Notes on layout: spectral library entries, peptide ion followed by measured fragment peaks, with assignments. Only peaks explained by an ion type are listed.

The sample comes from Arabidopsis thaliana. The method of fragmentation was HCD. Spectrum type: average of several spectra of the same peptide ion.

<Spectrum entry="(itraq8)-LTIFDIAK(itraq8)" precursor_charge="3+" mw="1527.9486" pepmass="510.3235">
<peakList>
<Peak moz="305.209" ab="188" label="whole tag"/>
<Peak moz="418.293" ab="1000" label="b1"/>
<Peak moz="451.316" ab="623" label="y1"/>
<Peak moz="501.329" ab="802" label="b2-18"/>
<Peak moz="519.340" ab="568" label="b2"/>
<Peak moz="522.355" ab="411" label="y2"/>
<Peak moz="632.422" ab="282" label="b3"/>
<Peak moz="894.532" ab="305" label="b5"/>
</peakList>
</Spectrum>
Reliability: very high, 99%

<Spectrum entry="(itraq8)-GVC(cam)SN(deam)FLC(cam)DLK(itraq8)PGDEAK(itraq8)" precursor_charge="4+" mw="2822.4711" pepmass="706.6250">
<peakList>
<Peak moz="133.043" ab="595" label="C(cam) immonium"/>
<Peak moz="270.108" ab="243" label="PGD internal"/>
<Peak moz="305.208" ab="381" label="whole tag"/>
<Peak moz="362.230" ab="797" label="b1"/>
<Peak moz="433.306" ab="290" label="a2"/>
<Peak moz="451.315" ab="538" label="y1"/>
<Peak moz="461.300" ab="1000" label="b2"/>
<Peak moz="522.346" ab="254" label="y2"/>
<Peak moz="621.336" ab="224" label="b3"/>
<Peak moz="823.387" ab="581" label="b5"/>
<Peak moz="920.506" ab="383" label="y6"/>
<Peak moz="970.458" ab="285" label="b6"/>
</peakList>
</Spectrum>
Reliability: very high, 99%

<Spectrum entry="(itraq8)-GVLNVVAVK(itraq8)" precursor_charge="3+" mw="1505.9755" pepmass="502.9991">
<peakList>
<Peak moz="228.134" ab="137" label="LN internal"/>
<Peak moz="305.209" ab="96" label="whole tag"/>
<Peak moz="362.230" ab="516" label="b1"/>
<Peak moz="433.303" ab="264" label="a2"/>
<Peak moz="451.314" ab="696" label="y1"/>
<Peak moz="461.298" ab="886" label="b2"/>
<Peak moz="550.382" ab="169" label="y2"/>
<Peak moz="621.419" ab="164" label="y3"/>
<Peak moz="660.426" ab="165" label="a4"/>
<Peak moz="688.425" ab="1000" label="b4"/>
<Peak moz="759.497" ab="63" label="a5"/>
<Peak moz="787.494" ab="175" label="b5"/>
</peakList>
</Spectrum>
Reliability: very high, 99%